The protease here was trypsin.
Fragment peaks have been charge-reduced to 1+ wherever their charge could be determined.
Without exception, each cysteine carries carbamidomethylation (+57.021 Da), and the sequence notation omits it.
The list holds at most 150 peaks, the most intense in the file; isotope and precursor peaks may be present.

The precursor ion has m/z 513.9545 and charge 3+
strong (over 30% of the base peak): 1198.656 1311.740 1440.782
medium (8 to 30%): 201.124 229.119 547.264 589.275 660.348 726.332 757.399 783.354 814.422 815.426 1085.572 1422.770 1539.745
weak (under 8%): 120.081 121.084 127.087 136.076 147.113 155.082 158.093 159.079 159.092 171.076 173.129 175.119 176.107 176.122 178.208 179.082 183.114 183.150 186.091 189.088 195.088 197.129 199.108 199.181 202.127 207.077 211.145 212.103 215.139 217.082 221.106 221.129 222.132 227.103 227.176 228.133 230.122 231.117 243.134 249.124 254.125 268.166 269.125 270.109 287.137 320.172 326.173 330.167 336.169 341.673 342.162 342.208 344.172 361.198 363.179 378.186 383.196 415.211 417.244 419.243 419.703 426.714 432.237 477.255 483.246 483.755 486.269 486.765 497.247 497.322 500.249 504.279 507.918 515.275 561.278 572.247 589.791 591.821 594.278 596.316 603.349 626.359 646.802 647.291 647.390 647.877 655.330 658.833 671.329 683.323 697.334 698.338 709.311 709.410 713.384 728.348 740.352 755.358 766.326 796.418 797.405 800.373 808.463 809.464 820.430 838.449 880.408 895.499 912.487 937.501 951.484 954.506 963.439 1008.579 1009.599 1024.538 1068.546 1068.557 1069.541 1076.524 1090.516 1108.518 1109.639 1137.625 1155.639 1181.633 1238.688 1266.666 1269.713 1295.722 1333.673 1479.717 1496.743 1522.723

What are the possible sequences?
VELLNRPDVSLER
Match confidence: almost certain

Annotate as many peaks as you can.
[(1311.740, "y_11"), (1440.782, "y_12"), (1198.656, "y_10"), (1085.572, "y_9"), (201.124, "a_2"), (815.426, "y_7"), (229.119, "b_2"), (1422.770, "y_12-H2O"), (603.349, "y_5"), (175.119, "y_1"), (1068.546, "y_9-NH3"), (486.269, "y_8++"), (504.279, "y_4"), (202.127, "a_2 13C"), (230.122, "b_2 13C"), (199.181, "internal LL-CO"), (497.322, "internal LLNR"), (215.139, "internal EL-CO"), (158.093, "y_1-NH3"), (243.134, "internal EL"), (330.167, "internal SLE"), (1069.541, "y_9-NH3 13C"), (287.137, "y_2-NH3"), (1181.633, "y_10-NH3"), (227.176, "internal LL"), (417.244, "y_3"), (954.506, "y_8-NH3"), (176.122, "y_1 13C"), (228.133, "internal LN")]

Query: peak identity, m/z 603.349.
Peak m/z 603.349 -> y_5: the last 5 residues (VSLER), charge 1+.